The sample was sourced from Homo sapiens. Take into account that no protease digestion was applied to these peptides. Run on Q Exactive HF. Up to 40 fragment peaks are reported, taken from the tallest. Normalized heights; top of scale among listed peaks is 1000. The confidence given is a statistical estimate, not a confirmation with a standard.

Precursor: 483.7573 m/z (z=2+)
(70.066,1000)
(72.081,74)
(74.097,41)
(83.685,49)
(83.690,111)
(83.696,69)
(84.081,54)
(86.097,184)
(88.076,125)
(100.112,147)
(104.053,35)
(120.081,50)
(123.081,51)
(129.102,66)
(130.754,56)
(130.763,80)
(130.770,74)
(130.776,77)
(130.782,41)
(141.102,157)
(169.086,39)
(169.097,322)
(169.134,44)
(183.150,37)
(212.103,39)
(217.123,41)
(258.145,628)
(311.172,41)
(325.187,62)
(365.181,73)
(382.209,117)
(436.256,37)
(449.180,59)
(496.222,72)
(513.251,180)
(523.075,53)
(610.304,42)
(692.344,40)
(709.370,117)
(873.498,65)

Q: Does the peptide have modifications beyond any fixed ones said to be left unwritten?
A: No modification to report.

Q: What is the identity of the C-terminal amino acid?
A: The residue is alanine (A).

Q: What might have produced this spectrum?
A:
1) NPLGMPVPAA (confidence 99%)

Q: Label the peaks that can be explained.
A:
- P immonium, 70.066
- V immonium, 72.081
- L/I immonium, 86.097
- M immonium, 104.053
- internal PA-CO, 141.102
- internal PA, 169.097
- b2, 212.103
- y3, 258.145
- b3, 325.187
- b4-NH3, 365.181
- b4, 382.209
- b5-NH3, 496.222
- b5, 513.251
- b6, 610.304
- b7-NH3, 692.344
- b7, 709.370

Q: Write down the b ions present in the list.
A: b2, b3, b4, b5, b6 and b7.

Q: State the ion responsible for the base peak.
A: The ion at m/z 70.066 is P immonium, corresponding to the immonium ion of proline.

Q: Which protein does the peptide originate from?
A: Casein kinase II subunit alpha (CSNK2A1, P68400), residues 377 to 386 (other genes whose proteins hold it: 1).

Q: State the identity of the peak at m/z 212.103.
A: At m/z 212.103: b2, corresponding to the first 2 residues (NP), charge 1+.